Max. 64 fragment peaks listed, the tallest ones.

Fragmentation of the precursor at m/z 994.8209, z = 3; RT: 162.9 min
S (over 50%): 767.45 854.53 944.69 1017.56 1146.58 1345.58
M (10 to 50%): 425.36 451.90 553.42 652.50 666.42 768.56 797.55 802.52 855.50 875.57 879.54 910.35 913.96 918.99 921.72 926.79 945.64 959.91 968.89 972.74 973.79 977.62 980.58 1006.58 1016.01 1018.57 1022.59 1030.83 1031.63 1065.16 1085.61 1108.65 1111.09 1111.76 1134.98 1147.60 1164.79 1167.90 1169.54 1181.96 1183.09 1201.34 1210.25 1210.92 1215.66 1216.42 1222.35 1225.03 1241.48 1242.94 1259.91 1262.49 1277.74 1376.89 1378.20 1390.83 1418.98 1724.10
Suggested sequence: FSSELGPLIGYIVSEMLEYSDVQMFK
Confidence: confident
Modifications: none
Chemical formula: C137H208N28O42S2
Matched intensity: 60%
Bonds covered: 17 of 25
Protein: SPbeta prophage-derived pesticidal crystal protein-like YokG (yokG, O32000)
Residues: 228-253
Species: Bacillus subtilis
Observed mass: 2981.441 Da
Order not fixed by the main ion series: F1-L5, P7-I9, G10-Y11, S14-E15
Labelled peaks: 425.36 [y_3] | 553.42 [y_4] | 652.50 [y_5] | 767.45 [y_6] | 768.56 [y_6 iso1] | 854.53 [y_7] | 855.50 [y_7 iso1] | 910.35 [y_15++ or b_17-H2O++] | 918.99 [b_17++] | 944.69 [b_9] | 945.64 [b_9 iso1] | 1017.56 [y_8] | 1018.57 [y_8 iso1] | 1065.16 [b_19++] | 1108.65 [b_20++] | 1146.58 [y_9] | 1147.60 [y_9 iso1] | 1164.79 [b_11] | 1181.96 [y_20++] | 1201.34 [y_21-H2O++] | 1210.25 [y_21++] | 1215.66 [b_22++] | 1277.74 [b_12] | 1345.58 [b_24++] | 1376.89 [b_13] | 1390.83 [y_11] | 1418.98 [b_25++] | 1724.10 [b_16]

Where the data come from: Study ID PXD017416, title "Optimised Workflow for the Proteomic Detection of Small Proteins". The sample material stems from Bacillus subtilis subsp. subtilis str. 168. Conditions of this sample: strain: 168 trp+; material: cells; extract: Lys-C digest; method: LTQ Orbitrap Elite, CID. MS/MS fragmentation: CID. Fragment masses are of low resolution, good to about 0.5 m/z.